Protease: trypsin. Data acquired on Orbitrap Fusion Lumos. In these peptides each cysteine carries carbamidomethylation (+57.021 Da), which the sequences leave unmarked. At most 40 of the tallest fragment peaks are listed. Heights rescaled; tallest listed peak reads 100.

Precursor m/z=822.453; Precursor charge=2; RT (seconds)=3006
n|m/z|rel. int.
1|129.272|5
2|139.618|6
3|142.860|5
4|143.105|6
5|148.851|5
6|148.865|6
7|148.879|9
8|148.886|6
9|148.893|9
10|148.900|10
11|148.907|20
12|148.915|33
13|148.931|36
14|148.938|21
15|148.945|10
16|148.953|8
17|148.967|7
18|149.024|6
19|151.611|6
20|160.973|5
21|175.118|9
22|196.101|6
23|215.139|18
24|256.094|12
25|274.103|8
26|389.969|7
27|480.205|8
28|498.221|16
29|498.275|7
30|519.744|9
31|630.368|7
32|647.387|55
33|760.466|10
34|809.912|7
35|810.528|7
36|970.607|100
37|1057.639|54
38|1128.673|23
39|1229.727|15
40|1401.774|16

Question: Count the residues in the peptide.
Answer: Length: 15 residues.

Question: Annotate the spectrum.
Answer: 175.118 -> y1 +R, 647.387 -> y5, 760.466 -> y6 +I, 970.607 -> y8 +PI, 1057.639 -> y9 +S, 1128.673 -> y10 +A, 1229.727 -> y11 +T, 1401.774 -> y13 +GD, 498.221 -> b5-H2O, 215.139 -> a2, 256.094 -> int. GDT-H2O, 274.103 -> int. GDT

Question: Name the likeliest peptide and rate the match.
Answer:
1) EIGDTASPIIPLYVR | 0.99

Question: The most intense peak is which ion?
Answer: Assignment for m/z 970.607: y8, i.e. the last 8 residues (PIIPLYVR), charge 1+.

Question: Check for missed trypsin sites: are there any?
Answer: The peptide contains none.

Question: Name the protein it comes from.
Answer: 8-amino-7-oxononanoate synthase (PIOMA14_I_0560, A0A0S3UHR4), residues 333 to 347 (shared; other genes: 9).

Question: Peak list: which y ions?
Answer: y1, y5, y6, y8, y9, y10, y11 and y13.